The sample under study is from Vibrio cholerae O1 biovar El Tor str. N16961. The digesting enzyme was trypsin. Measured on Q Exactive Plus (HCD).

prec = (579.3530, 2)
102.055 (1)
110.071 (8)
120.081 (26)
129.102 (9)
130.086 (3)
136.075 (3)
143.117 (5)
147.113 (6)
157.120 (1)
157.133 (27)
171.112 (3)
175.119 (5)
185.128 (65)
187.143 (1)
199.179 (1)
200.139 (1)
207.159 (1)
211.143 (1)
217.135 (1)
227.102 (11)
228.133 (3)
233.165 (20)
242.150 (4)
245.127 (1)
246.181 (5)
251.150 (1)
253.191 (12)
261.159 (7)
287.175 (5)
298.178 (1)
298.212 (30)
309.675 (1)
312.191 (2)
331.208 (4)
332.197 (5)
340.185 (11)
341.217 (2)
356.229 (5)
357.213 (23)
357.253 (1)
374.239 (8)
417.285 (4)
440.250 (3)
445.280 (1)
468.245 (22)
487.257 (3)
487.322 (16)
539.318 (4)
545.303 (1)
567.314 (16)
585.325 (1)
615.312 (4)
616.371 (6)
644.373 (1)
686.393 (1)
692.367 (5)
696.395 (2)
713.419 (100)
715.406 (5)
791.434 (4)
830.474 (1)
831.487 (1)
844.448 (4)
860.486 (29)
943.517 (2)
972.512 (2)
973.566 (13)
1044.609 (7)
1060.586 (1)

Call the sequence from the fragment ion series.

Neutral mass 1156.691 Da (precursor m/z 579.3530, 2+).

y series, read from the C-terminus, starting from water plus a proton (19.018):
y1 147.113: +128.095 = K
y2 246.181: +99.068 = V
y3 374.239: +128.058 = Q
y4 487.322: +113.083 = L/I
y5 616.371: +129.049 = E
y6 713.419: +97.048 = P
y7 860.486: +147.067 = F
y8 973.566: +113.080 = L/I
y9 1044.609: +71.043 = A
Between the last y ion and the whole peptide (MH+): 113.09 = L/I

b series, reading in from the N-terminus, initial value a proton (1.007):
b2 185.128: +184.121 = a gap that may be A + L/I (this step gives no order)
b3 298.212: +113.084 = L/I
b4 445.280: +147.068 = F

Peptide matched to the spectrum: LALFPEIQVK, computed mass 1156.686 Da. The mass differences alone cannot distinguish L from I.

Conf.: 0.99
Peak identities: y6 713.419; b2 185.128; b3 298.212; y7 860.486; a2 157.133; immonium F 120.081; y6(2+) 357.213; internal PEIQ 468.245; internal LF-28 233.165; internal PEIQV 567.314; y4 487.322; y8 973.566; internal PEI 340.185; internal PE 227.102; y1-18 129.102; y3 374.239; internal LF 261.159; y9 1044.609; y5 616.371; y1 147.113; y2 246.181; y3-18 356.229; internal ALF 332.197; a4 417.285; internal IQ 242.150; y1-17 130.086; internal QV 228.133; internal LFPE 487.257; internal IQV 341.217; y6-17 696.395; internal FP-28 217.135; internal FP 245.127; b4 445.280; internal QV-28 200.139; immonium E 102.055